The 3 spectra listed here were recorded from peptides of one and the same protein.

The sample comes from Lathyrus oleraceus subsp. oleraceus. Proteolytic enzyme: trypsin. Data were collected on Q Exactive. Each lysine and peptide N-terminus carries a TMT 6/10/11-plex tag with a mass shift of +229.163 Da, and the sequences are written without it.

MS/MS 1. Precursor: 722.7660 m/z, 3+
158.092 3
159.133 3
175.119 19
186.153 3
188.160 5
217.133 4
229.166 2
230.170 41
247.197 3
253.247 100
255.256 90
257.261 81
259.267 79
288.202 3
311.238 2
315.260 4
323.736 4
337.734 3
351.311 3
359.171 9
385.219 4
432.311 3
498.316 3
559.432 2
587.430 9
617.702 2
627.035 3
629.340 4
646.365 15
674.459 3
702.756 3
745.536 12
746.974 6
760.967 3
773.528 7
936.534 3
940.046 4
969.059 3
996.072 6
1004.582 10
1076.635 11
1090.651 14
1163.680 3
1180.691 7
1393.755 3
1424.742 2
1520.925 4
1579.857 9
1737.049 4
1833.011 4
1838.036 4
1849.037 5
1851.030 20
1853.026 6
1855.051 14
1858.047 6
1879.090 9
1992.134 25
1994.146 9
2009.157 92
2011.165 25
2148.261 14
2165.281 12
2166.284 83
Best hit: KSVSSESKPFNLR
Probability: 99%
Peak identities: [(158.092, "y(1)-NH3"), (175.119, "y(1)"), (230.170, "whole tag"), (288.202, "y(2)"), (337.734, "b(2)++"), (385.219, "y(3)-NH3"), (559.432, "a(1)"), (587.430, "b(1)"), (629.340, "y(5)-NH3"), (646.365, "y(5)"), (674.459, "b(2)"), (745.536, "a(3)"), (760.967, "b(8)++"), (773.528, "b(3)"), (940.046, "b(11)++"), (1076.635, "b(6)"), (1090.651, "y(7)"), (1163.680, "b(7)"), (1393.755, "y(10)"), (1520.925, "b(8)"), (1579.857, "y(12)"), (1879.090, "b(11)"), (2166.284, "prec")]

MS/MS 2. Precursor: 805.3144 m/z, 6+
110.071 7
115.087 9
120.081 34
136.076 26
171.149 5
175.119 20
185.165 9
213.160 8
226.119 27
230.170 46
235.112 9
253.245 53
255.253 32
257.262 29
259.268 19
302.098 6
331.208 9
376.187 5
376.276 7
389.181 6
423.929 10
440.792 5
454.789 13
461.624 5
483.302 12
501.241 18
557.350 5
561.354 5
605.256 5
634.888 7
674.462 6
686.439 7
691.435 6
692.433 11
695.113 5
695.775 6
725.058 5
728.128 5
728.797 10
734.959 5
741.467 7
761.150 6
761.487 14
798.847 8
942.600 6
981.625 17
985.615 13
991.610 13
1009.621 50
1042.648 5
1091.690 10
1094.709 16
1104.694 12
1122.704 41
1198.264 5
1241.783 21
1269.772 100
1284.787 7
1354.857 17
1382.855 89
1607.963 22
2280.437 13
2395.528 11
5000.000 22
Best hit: SKPHTIFLPQYTDADFILVVLSGKAILTVLKPNDR
Probability: 99%
Peak identities: [(110.071, "imm. H"), (120.081, "imm. F"), (136.076, "imm. Y"), (175.119, "y(1)"), (185.165, "int. LV-CO"), (213.160, "int. LV"), (226.119, "int. PQ"), (230.170, "whole tag"), (302.098, "int. DAD"), (376.187, "int. DFI"), (389.181, "int. PQY"), (423.929, "b(7)+++"), (454.789, "b(4)++"), (461.624, "b(8)+++"), (501.241, "y(4)"), (605.256, "int. PQYTD"), (674.462, "b(2)"), (695.113, "y(15)+++"), (725.058, "b(15)+++"), (728.128, "y(16)+++"), (734.959, "y(11)++"), (761.150, "y(17)+++"), (761.487, "y(17)+++ isotope"), (798.847, "y(18)+++"), (981.625, "a(5)"), (985.615, "y(14)++"), (991.610, "b(5)-H2O"), (1009.621, "b(5)"), (1091.690, "y(16)++"), (1094.709, "a(6)"), (1104.694, "b(6)-H2O"), (1122.704, "b(6)"), (1241.783, "a(7)"), (1269.772, "b(7)"), (1284.787, "y(9)"), (1354.857, "a(8)"), (1382.855, "b(8)"), (1607.963, "b(10)")]

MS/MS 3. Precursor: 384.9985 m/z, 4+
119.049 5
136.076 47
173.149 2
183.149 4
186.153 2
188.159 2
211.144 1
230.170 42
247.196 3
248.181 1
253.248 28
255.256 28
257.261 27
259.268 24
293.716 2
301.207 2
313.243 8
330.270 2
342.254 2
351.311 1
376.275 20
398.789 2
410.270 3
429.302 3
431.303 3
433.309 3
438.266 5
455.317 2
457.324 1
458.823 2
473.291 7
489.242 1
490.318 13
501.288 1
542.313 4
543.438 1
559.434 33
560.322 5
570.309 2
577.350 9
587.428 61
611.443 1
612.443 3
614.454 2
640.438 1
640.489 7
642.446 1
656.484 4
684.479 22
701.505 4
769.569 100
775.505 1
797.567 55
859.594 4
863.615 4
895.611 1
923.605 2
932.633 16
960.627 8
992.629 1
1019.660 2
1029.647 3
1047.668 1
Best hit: KPIYSNK
Probability: 99%
Peak identities: [(136.076, "imm. Y"), (183.149, "int. PI-CO"), (211.144, "int. PI"), (230.170, "whole tag"), (376.275, "y(1)"), (473.291, "y(2)-NH3"), (490.318, "y(2)"), (559.434, "a(1)"), (560.322, "y(3)-NH3"), (577.350, "y(3)"), (587.428, "b(1)"), (656.484, "a(2)"), (684.479, "b(2)"), (769.569, "a(3)"), (797.567, "b(3)"), (932.633, "a(4)"), (960.627, "b(4)"), (1019.660, "a(5)"), (1029.647, "b(5)-H2O"), (1047.668, "b(5)")]

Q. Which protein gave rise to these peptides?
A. Cupin type-1 domain-containing protein (KIW84_056028, A0A9D4X1R0, Pisum sativum).

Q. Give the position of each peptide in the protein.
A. SKPHTIFLPQYTDADFILVVLSGKAILTVLKPNDR (80-114), KSVSSESKPFNLR (245-257), KPIYSNK (260-266).

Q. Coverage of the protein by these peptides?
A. The covered part amounts to 55 of 463 residues (12%).